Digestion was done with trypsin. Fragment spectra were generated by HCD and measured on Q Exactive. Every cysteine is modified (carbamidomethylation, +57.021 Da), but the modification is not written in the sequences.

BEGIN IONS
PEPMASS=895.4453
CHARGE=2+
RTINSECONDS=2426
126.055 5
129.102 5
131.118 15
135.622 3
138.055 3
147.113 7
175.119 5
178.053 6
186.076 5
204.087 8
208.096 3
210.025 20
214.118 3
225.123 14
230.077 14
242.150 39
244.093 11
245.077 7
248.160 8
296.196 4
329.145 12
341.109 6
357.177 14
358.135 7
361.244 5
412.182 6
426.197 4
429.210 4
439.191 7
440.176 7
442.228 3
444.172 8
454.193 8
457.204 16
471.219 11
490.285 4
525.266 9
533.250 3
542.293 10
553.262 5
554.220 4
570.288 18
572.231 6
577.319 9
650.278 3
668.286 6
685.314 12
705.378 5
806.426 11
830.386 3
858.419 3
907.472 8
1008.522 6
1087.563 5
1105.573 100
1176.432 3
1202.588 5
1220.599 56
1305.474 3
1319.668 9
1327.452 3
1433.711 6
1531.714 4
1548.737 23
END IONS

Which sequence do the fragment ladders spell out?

Since the precursor at m/z 895.4453 has charge 2+, its neutral mass is 1788.876 Da.

y series, read from the C-terminus, beginning at water plus a proton (19.018):
y1 147.113: +128.095 = K
y2 248.160: +101.047 = T
y3 361.244: +113.084 = L/I
y4 490.285: +129.041 = E
y5 577.319: +87.034 = S
y6 705.378: +128.059 = Q
y7 806.426: +101.048 = T
y8 907.472: +101.046 = T
y9 1008.522: +101.050 = T
y10 1105.573: +97.051 = P
y11 1220.599: +115.026 = D
y12 1319.668: +99.069 = V
y13 1433.711: +114.043 = N
y14 1548.737: +115.026 = D
Step from the last y ion to MH+: 241.15 = a gap that fits L/I + Q (order open)

From the N-terminus, the b series, with one proton (1.007) as its origin:
b2 242.150: +241.143 = a gap that fits L/I + Q (order open)
b3 357.177: +115.027 = D
b4 471.219: +114.042 = N
b5 570.288: +99.069 = V
b6 685.314: +115.026 = D

That gives [gap 241.143]DNVDPTTTQSELTK; these steps do not settle the rest. Leu and Ile weigh the same, so both are written L.

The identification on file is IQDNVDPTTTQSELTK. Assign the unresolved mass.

The gap of 241.143 is IQ, calculated 241.143.
Its calculated mass is 1788.874 Da, and the precursor gives 1788.876.

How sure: 0.99
Fragment annotation:
* 129.10 = y1-H2O
* 147.11 = y1
* 214.12 = int NV
* 225.12 = b2-NH3
* 230.08 = int DN
* 242.15 = b2
* 244.09 = int QD
* 248.16 = y2
* 329.15 = int DNV
* 357.18 = b3
* 358.14 = int QDN
* 361.24 = y3
* 426.20 = int NVDP
* 444.17 = int DNVD
* 454.19 = b4-NH3
* 457.20 = int QDNV
* 471.22 = b4
* 490.29 = y4
* 542.29 = a5
* 553.26 = b5-NH3
* 570.29 = b5
* 577.32 = y5
* 668.29 = b6-NH3
* 685.31 = b6
* 705.38 = y6
* 806.43 = y7
* 830.39 = y15-NH3 2+
* 907.47 = y8
* 1008.52 = y9
* 1087.56 = y10-H2O
* 1105.57 = y10
* 1202.59 = y11-H2O
* 1220.60 = y11
* 1319.67 = y12
* 1433.71 = y13
* 1531.71 = y14-NH3
* 1548.74 = y14